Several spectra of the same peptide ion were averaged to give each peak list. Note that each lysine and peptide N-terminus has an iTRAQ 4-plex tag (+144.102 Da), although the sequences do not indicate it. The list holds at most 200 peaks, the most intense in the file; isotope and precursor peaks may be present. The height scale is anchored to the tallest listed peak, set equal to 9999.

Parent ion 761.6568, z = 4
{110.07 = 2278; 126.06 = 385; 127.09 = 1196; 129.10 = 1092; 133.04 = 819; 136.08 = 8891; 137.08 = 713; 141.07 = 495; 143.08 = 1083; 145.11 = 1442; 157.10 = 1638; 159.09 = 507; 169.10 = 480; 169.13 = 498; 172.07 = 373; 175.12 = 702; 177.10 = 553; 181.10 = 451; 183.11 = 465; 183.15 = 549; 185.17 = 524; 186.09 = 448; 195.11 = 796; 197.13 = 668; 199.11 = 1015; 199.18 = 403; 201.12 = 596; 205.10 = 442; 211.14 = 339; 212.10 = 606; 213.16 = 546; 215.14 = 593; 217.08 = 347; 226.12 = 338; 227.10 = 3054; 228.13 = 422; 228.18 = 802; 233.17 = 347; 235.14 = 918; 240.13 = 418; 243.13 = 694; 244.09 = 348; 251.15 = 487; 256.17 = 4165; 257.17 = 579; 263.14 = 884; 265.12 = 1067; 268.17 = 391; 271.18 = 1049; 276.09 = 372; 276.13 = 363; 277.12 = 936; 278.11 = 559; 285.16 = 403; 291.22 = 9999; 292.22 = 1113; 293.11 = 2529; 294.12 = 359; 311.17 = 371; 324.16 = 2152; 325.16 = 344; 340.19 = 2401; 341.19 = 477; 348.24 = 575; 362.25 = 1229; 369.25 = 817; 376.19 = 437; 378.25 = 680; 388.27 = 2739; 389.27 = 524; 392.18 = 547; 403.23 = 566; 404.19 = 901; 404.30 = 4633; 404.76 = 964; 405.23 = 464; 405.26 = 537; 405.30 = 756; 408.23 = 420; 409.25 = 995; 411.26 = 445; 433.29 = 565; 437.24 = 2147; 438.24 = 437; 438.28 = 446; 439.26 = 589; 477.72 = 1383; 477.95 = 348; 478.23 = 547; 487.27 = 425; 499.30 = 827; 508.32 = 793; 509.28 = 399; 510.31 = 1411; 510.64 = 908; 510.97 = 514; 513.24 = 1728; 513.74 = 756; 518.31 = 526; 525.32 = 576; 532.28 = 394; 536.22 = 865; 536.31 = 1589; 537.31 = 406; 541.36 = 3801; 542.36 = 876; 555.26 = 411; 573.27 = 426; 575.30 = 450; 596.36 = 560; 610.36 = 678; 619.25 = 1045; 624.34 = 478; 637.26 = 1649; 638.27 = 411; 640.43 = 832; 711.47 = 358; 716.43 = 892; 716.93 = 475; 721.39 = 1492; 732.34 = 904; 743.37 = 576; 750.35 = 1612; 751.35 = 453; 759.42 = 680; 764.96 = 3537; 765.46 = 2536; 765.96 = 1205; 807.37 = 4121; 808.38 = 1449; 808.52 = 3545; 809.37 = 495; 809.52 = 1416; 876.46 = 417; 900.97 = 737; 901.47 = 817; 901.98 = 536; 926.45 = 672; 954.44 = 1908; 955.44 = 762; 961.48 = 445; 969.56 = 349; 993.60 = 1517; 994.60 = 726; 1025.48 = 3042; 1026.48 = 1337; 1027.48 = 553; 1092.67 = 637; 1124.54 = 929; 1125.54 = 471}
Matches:
  DM(ox)ETIGFAVYEVPPELVGQPAVHLK (confidence 99%)
Modifications: oxidation on M2
Formula: C134[13C]6H219N31[15N]2O40S
Calculated mass: 3042.5980 Da
Bond coverage: 17 of 24
Order not shown by the fragments: D1-E3, Y10-V12, P14-L16, G18-Q19
Peak identities:
291.22,y(1)
404.30,y(2)
541.36,y(3)
271.18,y(3)(2+)
640.43,y(4)
711.47,y(5)
808.52,y(6)
404.76,y(6)(2+)
993.60,y(8)
1092.67,y(9)
716.43,y(12)(2+)
477.95,y(12)(3+)
764.96,y(13)(2+)
510.31,y(13)(3+)
536.22,b(3)
637.26,b(4)
750.35,b(5)
807.37,b(6)
954.44,b(7)
1025.48,b(8)
1124.54,b(9)
573.27,b(4)-CH4SO
619.25,b(4)-H2O
732.34,b(5)-H2O
743.37,b(6)-CH4SO
961.48,b(8)-CH4SO
926.45,a(7)
129.10,int VG-CO
157.10,int VG
169.10,int PA
169.13,int VP-CO
177.10,int GF-CO
185.17,int LV-CO
186.09,int GQ
195.11,int PP
197.13,int VP
199.11,int PE-CO
205.10,int GF
213.16,int LV
215.14,int TI
226.12,int QP
227.10,int PE
235.14,int VY-CO
243.13,int EL
251.15,int HL
263.14,int VY
265.12,int YE-CO
268.17,int PAV
276.13,int GFA
285.16,int VGQ
293.11,int YE
324.16,int PPE
340.19,int PEL
392.18,int VYE
405.23,int PAVH
437.24,int PPEL
439.26,int PELV
518.31,int PAVHL
536.31,int PPELV
624.34,int PELVGQ
110.07,imm. H
136.08,imm. Y
145.11,cleaved tag
137.08,imm. Y+i
292.22,y(1)+i
294.12,int YE+i
325.16,int PPE+i
341.19,int PEL+i
405.26,y(6)(2+)+i
438.24,int PPEL+i
510.64,y(13)(3+)+i
510.97,y(13)(3+)+2i
537.31,int PPELV+i
542.36,y(3)+i
638.27,b(4)+i
716.93,y(12)(2+)+i
751.35,b(5)+i
765.46,y(13)(2+)+i
765.96,y(13)(2+)+2i
808.38,b(6)+i
809.37,b(6)+2i
809.52,y(6)+i
955.44,b(7)+i
994.60,y(8)+i
1026.48,b(8)+i
1027.48,b(8)+2i
1125.54,b(9)+i

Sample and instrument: In terms of species, the sample is from Plasmodium falciparum. Ions fragmented via HCD.